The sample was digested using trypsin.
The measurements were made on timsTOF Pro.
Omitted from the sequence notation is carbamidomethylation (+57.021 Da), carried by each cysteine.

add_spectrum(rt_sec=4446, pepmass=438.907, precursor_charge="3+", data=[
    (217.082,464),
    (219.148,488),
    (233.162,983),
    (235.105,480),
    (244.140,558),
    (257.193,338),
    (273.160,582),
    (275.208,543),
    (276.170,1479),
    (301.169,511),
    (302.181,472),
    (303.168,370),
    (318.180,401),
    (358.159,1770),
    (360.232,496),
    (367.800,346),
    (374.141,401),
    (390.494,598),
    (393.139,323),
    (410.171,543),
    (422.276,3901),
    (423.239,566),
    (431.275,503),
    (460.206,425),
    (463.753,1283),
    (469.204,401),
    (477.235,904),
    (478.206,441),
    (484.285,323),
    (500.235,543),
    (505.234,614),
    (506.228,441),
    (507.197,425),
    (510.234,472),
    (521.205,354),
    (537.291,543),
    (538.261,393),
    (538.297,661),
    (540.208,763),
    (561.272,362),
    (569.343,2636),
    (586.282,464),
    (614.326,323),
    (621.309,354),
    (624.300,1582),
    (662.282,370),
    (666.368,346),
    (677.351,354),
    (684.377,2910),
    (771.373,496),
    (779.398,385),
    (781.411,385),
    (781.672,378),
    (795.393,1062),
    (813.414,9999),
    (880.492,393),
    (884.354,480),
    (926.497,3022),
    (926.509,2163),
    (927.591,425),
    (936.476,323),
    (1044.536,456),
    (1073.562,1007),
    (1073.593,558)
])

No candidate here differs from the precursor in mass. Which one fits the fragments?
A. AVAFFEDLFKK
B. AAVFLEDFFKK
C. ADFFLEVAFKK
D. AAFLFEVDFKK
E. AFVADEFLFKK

Option B. Matched b and y ions per candidate: 6 for A, 9 for B, 2 for C, 2 for D and 5 for E.

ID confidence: 99%
Peak identities:
* 275.208 = y2
* 276.170 = FK internal
* 318.180 = AVF internal
* 358.159 = LED internal
* 410.171 = DFF internal
* 422.276 = y3
* 423.239 = FFK internal
* 463.753 = y7^2
* 484.285 = b5-H2O
* 537.291 = y8^2
* 569.343 = y4
* 666.368 = y5-H2O
* 684.377 = y5
* 813.414 = y6
* 926.497 = y7
* 1073.562 = y8